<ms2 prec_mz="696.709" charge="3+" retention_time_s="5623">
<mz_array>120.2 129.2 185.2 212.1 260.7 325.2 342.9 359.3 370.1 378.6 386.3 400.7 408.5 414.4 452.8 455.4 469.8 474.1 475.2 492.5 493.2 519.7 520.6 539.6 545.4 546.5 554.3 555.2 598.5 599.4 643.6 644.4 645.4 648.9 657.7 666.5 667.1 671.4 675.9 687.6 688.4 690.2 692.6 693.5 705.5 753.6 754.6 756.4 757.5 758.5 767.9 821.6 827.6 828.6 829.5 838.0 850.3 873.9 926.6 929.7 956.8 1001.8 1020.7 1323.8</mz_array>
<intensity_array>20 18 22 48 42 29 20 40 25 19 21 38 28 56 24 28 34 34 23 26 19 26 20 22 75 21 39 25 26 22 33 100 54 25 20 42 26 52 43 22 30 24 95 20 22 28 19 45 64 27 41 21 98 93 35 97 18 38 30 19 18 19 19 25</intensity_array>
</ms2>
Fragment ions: y3 (359.3) | b4 (370.1) | y4 (474.1) | y5 (545.4) | y5 iso1 (546.5) | b6 (554.3) | y6 (644.4) | y6 iso1 (645.4) | b14^2+ (666.5) | y13^2+ (671.4) | y7 (757.5) | y7 iso1 (758.5) | y15^2+ (767.9) | y8 (828.6) | y8 iso1 (829.5) | y13-17 (1323.8)
Proposed sequence: TGPNPSPPPSSIQALVADALR
Confidence: 99%
Chemical formula: C91H150N26O30; Theoretical neutral mass: 2087.1011 Da; Matched intensity: 34%; Bonds covered: 9 of 20; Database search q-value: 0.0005; Source protein: Phage holin family protein (BK022_06140, A0A1S1P319); Residues: 2-22; Residues the ladder does not order: T1-N4, P5-S6, P9-Q13, A19-R21

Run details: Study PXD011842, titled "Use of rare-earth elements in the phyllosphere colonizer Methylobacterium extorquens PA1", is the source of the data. Source species: Methylorubrum extorquens PA1. Proteins were proteolysed with trypsin. The fragmentation method was HCD, and the measurements were made on Orbitrap Fusion. The fragment scans are low resolution (about ±0.5 m/z).